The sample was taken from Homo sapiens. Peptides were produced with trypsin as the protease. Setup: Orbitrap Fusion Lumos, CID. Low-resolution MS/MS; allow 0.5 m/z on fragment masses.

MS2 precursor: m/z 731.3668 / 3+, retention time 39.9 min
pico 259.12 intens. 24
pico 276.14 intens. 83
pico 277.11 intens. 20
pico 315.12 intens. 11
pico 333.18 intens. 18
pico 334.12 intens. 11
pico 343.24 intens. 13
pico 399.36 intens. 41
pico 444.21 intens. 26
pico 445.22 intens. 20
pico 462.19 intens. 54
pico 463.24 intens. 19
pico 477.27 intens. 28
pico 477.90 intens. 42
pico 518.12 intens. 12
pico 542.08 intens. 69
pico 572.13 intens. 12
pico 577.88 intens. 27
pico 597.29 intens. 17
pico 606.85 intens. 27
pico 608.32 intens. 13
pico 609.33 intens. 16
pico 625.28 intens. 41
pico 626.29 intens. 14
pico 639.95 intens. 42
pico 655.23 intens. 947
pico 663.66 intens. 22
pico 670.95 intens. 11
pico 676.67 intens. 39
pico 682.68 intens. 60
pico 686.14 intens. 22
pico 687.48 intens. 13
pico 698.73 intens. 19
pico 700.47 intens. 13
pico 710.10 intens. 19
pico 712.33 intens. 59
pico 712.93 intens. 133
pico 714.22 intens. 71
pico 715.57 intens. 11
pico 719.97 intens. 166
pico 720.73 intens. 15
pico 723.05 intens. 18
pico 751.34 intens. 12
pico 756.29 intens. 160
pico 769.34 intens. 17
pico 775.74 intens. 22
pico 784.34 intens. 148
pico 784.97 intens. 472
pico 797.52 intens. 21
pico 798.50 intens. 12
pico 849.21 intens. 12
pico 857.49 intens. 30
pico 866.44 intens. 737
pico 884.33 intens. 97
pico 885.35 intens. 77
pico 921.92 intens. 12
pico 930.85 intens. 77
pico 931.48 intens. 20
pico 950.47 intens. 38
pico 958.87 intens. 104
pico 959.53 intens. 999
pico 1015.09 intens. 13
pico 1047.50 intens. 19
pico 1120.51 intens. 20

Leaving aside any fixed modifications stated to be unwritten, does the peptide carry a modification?
Yes, modified as follows: a TMT 6/10/11-plex tag on K17.

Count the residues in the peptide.
17 amino acid residues.

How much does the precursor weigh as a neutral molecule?
It comes to 2191.079 Da, via (m/z − 1.00728) × 3.

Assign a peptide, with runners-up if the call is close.
FQGEYGSDPEERPPNLK(tmt) (firm)

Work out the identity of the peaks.
797.52 is y5+; 399.36 is y5++; 477.27 is y6++ +R; 542.08 is y7++ +E; 606.85 is y8++ +E; 655.23 is y9++ +P; 712.33 is y10++ +D; 756.29 is y11++ +S; 784.34 is y12++ +G; 866.44 is y13++ +Y; 958.87 is y15++ +GE; 276.14 is b2+ +FQ; 462.19 is b4+ +GE; 625.28 is b5+ +Y; 884.33 is b8+ +GSD; 259.12 is b2-NH3+; 444.21 is b4-H2O+; 463.24 is b4+ isotope; 626.29 is b5+ isotope; 798.50 is y5+ isotope

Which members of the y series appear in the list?
y5, y6, y7, y8, y9, y10, y11, y12, y13 and y15.